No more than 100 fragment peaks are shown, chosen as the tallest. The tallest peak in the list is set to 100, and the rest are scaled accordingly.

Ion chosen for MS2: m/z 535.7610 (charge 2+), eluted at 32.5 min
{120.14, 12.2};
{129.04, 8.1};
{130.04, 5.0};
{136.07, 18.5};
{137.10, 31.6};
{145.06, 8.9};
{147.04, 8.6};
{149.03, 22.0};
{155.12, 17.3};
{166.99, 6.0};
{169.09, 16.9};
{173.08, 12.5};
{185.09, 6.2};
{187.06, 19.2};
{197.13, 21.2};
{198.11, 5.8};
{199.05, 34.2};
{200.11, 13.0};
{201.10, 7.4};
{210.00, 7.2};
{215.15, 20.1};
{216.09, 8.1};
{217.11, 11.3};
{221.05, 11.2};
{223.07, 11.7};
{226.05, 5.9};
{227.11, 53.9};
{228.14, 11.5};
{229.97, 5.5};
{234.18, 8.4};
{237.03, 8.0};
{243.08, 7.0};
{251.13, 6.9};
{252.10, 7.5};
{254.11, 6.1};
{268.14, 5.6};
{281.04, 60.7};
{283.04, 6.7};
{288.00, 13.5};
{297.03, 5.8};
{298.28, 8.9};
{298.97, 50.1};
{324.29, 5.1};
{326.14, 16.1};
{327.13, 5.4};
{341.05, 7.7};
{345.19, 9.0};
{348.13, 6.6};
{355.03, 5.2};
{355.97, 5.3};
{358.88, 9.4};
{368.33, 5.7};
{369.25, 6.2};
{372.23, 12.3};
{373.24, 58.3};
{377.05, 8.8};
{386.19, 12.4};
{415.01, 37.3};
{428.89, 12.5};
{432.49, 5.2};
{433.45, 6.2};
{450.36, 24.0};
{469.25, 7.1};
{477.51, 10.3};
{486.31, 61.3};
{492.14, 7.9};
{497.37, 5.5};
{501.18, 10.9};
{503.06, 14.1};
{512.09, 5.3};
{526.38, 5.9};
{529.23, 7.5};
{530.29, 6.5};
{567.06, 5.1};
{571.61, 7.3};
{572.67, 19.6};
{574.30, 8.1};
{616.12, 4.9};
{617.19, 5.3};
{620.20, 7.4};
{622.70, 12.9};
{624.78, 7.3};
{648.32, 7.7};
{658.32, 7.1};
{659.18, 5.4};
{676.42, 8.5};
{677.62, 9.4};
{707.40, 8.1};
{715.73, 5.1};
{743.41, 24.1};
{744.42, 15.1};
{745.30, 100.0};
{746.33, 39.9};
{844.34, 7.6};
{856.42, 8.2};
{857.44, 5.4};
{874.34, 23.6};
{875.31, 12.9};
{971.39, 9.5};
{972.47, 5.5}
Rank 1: VPEPFDNSR(+10.01) (confidence 99%)
Elemental formula: C40[13C]6H69N9[15N]4O16 | Calculated mass: 1069.5068 Da | Error: +0.6 ppm | Cleavages seen: 7 of 8 | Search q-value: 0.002 | Protein match: Serine/threonine-protein kinase RIO2 (RIO2, P40160) | Position in protein: 176-184 | Protein's organism: Saccharomyces cerevisiae | Observed mass: 1069.507 Da
Fragment matches:
185.09 y1+
386.19 y3+
501.18 y4+
648.32 y5+
745.30 y6+
373.24 y6++
874.34 y7+
971.39 y8+
486.31 y8++
197.13 b2+
326.14 b3+
166.99 y1-H2O+
254.11 y2-H2O+
169.09 a2+
298.28 a3+
120.14 immonium F
746.33 y6+ isotope
875.31 y7+ isotope
972.47 y8+ isotope

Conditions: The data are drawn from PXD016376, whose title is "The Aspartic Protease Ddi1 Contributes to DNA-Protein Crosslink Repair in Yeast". Sample: Saccharomyces cerevisiae. Experimental condition: material: chromatin fraction. Proteins were digested with trypsin. Instrument: Orbitrap Fusion; fragmentation: HCD. Fragments were measured at unit resolution, so match them within 0.5 m/z.